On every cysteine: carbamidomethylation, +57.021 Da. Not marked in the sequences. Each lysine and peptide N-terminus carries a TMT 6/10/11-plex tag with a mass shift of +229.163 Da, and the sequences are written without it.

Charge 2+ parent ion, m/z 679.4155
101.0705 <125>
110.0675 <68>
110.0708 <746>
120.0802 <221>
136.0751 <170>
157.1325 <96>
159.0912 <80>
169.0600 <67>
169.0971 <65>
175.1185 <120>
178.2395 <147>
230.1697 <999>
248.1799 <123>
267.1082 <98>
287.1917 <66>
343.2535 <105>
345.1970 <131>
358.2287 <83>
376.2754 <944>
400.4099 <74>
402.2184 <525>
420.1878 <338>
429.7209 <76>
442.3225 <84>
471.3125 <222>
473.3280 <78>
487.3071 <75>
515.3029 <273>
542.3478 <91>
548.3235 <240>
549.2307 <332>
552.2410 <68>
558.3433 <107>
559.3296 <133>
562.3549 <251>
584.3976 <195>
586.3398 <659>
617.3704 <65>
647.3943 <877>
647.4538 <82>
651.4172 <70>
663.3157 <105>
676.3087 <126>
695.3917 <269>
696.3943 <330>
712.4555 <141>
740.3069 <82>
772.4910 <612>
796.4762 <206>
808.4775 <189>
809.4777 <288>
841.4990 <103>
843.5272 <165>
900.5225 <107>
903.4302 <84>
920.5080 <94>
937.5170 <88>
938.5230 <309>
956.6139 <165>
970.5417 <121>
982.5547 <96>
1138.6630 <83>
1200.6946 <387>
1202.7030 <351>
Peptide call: GDLAPLWK (99%)
Modified residues: only the fixed ones; Elemental formula: C59[13C]8H106N12[15N]2O15; Bonds covered: 6 of 7; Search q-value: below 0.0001; Organism: Felis catus; Neutral mass: 1356.816 Da; Order not fixed by the main ion series: P5-L6
Fragment matches:
101.0705 <125> none
110.0675 <68> none
110.0708 <746> none
120.0802 <221> none
136.0751 <170> none
157.1325 <96> none
159.0912 <80> immonium W
169.0600 <67> none
169.0971 <65> none
175.1185 <120> none
178.2395 <147> none
230.1697 <999> cleaved tag
248.1799 <123> none
267.1082 <98> none
287.1917 <66> b1
343.2535 <105> none
345.1970 <131> none
358.2287 <83> none
376.2754 <944> y1
400.4099 <74> none
402.2184 <525> b2
420.1878 <338> none
429.7209 <76> none
442.3225 <84> none
471.3125 <222> none
473.3280 <78> none
487.3071 <75> a3
515.3029 <273> b3
542.3478 <91> none
548.3235 <240> none
549.2307 <332> none
552.2410 <68> none
558.3433 <107> a4
559.3296 <133> none
562.3549 <251> y2
584.3976 <195> none
586.3398 <659> b4
617.3704 <65> none
647.3943 <877> none
647.4538 <82> none
651.4172 <70> none
663.3157 <105> none
676.3087 <126> none
695.3917 <269> none
696.3943 <330> none
712.4555 <141> none
740.3069 <82> none
772.4910 <612> y4
796.4762 <206> b6
808.4775 <189> none
809.4777 <288> none
841.4990 <103> none
843.5272 <165> y5
900.5225 <107> none
903.4302 <84> none
920.5080 <94> none
937.5170 <88> none
938.5230 <309> none
956.6139 <165> y6
970.5417 <121> none
982.5547 <96> b7
1138.6630 <83> none
1200.6946 <387> none
1202.7030 <351> none

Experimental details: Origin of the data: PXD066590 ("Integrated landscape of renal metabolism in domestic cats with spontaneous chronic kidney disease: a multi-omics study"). Sample organism: Felis catus. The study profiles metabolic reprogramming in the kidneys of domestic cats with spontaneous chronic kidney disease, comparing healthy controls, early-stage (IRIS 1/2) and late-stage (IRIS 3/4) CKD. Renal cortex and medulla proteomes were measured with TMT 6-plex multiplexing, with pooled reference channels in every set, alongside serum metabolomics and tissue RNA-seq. Recorded for this sample: material: kidney cortex. Cleavage enzyme: trypsin. Spectra were acquired on Orbitrap Fusion Lumos.